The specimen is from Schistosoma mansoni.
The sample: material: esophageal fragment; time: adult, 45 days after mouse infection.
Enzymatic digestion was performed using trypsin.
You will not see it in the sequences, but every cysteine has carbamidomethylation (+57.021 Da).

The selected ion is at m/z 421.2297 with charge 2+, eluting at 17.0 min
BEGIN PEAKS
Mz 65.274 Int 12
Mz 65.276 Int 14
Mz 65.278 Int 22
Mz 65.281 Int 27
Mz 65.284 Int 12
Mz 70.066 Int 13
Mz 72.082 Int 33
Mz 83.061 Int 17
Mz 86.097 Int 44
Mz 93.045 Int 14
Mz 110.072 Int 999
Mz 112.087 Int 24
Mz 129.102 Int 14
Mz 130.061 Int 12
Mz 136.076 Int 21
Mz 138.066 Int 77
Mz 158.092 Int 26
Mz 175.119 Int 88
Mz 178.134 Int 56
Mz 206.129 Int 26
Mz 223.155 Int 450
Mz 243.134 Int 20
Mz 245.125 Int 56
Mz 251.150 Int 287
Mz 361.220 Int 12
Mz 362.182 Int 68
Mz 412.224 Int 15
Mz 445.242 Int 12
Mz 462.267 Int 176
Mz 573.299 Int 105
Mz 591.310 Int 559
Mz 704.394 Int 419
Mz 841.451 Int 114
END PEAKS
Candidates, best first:
* HLSDTLR (probable)
Modifications: none | Formula: C35H60N12O12 | Calculated monoisotopic mass: 840.4454 Da | Precursor error: -0.6 ppm | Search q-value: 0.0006 | Source protein: Biorientation of chromosomes in cell division protein 1 (A0A3Q0KLF6) | Protein positions: 526-532 | Protein's organism: Schistosoma mansoni
Peak identities:
m/z 175.119: y1
m/z 591.310: y5
m/z 704.394: y6
m/z 251.150: b2
m/z 158.092: y1-NH3
m/z 573.299: y5-H2O
m/z 223.155: a2
m/z 412.224: p-H2O^2
m/z 841.451: p
m/z 86.097: L/I immonium
m/z 110.072: H immonium
m/z 112.087: R-NH3 immonium